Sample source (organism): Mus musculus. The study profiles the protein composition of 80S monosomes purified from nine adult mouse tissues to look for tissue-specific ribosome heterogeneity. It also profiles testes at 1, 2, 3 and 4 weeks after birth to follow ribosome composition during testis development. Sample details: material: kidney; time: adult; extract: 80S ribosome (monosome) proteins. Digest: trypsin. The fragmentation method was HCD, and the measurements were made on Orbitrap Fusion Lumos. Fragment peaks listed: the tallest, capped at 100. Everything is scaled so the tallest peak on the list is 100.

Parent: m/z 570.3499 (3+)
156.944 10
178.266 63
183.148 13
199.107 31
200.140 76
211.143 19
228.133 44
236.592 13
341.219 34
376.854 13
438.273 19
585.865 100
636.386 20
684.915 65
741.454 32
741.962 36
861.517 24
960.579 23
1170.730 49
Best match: NLLPTPIVSWLISKK
ID confidence: fairly high
Modified residues: none; Molecular formula: C82H137N19O20; Monoisotopic mass: 1708.0287 Da; Matched intensity: 86%; Backbone bonds with an ion: 6 of 14; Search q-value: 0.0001; From protein: Flavin-containing monooxygenase 1 (Fmo1, P50285); Protein positions: 245-259; Protein's organism: Mus musculus
Fragment matches:
m/z 861.517: y7+
m/z 960.579: y8+
m/z 1170.730: y10+
m/z 585.865: y10++
m/z 636.386: y11++
m/z 684.915: y12++
m/z 741.454: y13++
m/z 228.133: b2+
m/z 341.219: b3+
m/z 438.273: b4+
m/z 200.140: a2+
m/z 183.148: internal LP-CO
m/z 199.107: internal PT
m/z 211.143: internal LP
m/z 741.962: y13++ isotope